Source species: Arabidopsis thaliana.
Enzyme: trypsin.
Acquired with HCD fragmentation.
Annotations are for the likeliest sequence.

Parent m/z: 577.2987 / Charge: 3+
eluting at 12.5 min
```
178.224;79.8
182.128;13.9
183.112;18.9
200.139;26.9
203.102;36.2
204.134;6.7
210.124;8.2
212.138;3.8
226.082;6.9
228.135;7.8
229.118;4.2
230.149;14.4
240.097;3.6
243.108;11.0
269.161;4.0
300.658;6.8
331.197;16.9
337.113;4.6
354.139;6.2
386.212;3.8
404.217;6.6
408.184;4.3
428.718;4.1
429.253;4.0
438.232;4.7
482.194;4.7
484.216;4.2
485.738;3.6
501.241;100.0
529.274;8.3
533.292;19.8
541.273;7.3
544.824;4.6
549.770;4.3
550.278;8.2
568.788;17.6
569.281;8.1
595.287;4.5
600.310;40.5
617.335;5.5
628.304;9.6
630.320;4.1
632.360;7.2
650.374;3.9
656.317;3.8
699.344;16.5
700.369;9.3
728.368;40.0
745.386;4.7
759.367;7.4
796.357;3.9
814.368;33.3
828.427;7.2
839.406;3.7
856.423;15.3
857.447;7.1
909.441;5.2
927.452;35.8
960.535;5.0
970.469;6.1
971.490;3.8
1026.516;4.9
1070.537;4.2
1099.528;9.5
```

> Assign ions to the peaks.
203.102 y2
331.197 y3
533.292 y5
632.360 y6
386.212 b4
501.241 b5
600.310 b6
300.658 b6 2+
728.368 b7
856.423 b8
428.718 b8 2+
970.469 b9
485.738 b9 2+
549.770 b10 2+
484.216 b5-NH3
839.406 b8-NH3
700.369 a7
828.427 a8

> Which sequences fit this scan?
RAASDVQQNQVTTKPS (confidence 0.99)

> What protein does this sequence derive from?
Protein HIRA (HIRA, Q9LXN4), residues 417 to 432 (shared; other genes: 1).

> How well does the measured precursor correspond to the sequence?
The calculated m/z equals 577.2991; accordingly, the error equals -0.7 ppm.

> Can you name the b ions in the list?
b4, b5, b6, b7, b8, b9 and b10.